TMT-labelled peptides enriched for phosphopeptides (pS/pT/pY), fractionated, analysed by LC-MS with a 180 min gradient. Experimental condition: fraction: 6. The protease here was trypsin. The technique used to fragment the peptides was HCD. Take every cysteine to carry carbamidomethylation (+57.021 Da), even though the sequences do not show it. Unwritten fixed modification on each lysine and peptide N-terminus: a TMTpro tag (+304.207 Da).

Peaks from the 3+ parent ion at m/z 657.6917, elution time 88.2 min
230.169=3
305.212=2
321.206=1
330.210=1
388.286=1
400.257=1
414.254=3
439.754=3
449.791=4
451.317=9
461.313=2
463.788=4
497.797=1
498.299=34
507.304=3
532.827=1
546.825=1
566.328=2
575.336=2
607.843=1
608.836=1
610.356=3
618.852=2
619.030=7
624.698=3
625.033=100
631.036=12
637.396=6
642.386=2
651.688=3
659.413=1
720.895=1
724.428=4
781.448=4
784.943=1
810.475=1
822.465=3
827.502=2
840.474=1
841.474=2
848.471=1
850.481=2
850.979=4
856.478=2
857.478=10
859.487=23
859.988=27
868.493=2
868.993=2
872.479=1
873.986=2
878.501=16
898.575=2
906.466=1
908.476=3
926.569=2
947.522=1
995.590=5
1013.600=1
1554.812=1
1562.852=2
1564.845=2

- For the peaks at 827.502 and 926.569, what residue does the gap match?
  The gap comes to 99.067. The residue that fits is valine (V), residue mass 99.068.

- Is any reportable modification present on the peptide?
  Yes, record phosphorylation on S7.

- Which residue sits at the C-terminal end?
  Lysine, written K.

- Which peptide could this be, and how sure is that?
  RPTPAVS[Phospho]PGSWK
Confidence: 0.99

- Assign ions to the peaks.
  tag ion (305.212), b3-H2O^2+ (321.206), b3^2+ (330.210), b5^2+ (414.254), y5^2+ (439.754), y1 (451.317), b1 (461.313), b6^2+ (463.788), b7-H3PO4^2+ (498.299), b8-H3PO4^2+ (546.825), b9-H3PO4^2+ (575.336), y9-H3PO4^2+ (607.843), b10-H3PO4^2+ (618.852), prec-H3PO4^3+ (625.033), y2 (637.396), b3-NH3 (642.386), prec-H2O^3+ (651.688), b3 (659.413), y3 (724.428), y4 (781.448), b5-NH3 (810.475), b5 (827.502), y5 (878.501), a6 (898.575), b6 (926.569), y6-H3PO4 (947.522), b7-H3PO4 (995.590)